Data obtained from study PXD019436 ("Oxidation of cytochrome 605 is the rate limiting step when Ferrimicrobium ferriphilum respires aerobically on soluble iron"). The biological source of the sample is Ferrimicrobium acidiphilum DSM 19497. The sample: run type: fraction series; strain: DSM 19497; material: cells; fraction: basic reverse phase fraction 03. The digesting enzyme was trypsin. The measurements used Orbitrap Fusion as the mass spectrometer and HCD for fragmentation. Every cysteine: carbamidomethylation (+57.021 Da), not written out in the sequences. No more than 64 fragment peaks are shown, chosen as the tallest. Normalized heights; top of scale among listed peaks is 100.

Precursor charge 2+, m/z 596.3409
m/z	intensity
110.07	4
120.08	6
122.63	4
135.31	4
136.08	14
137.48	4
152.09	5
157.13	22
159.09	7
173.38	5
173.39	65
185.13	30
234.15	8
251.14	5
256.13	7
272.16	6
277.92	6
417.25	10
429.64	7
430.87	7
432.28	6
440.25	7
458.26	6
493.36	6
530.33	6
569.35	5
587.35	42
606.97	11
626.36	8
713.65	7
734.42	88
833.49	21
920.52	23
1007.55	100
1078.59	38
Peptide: IASSVFGLLER - high, 99%
Modified residues: none
Formula: C54H90N14O16
Theoretical neutral mass: 1190.6659 Da
Bond coverage: 8 of 10
From protein: Bifunctional protein GlmU (glmU1, A0A0D8FW64)
Protein's organism: Ferrimicrobium acidiphilum
Fragment assignments: 120.08 -> Imm-F, 157.13 -> a_2, 185.13 -> b_2, 272.16 -> b_3, 417.25 -> y_3, 440.25 -> b_5-H2O, 458.26 -> b_5, 530.33 -> y_4, 587.35 -> y_5, 734.42 -> y_6, 833.49 -> y_7, 920.52 -> y_8, 1007.55 -> y_9, 1078.59 -> y_10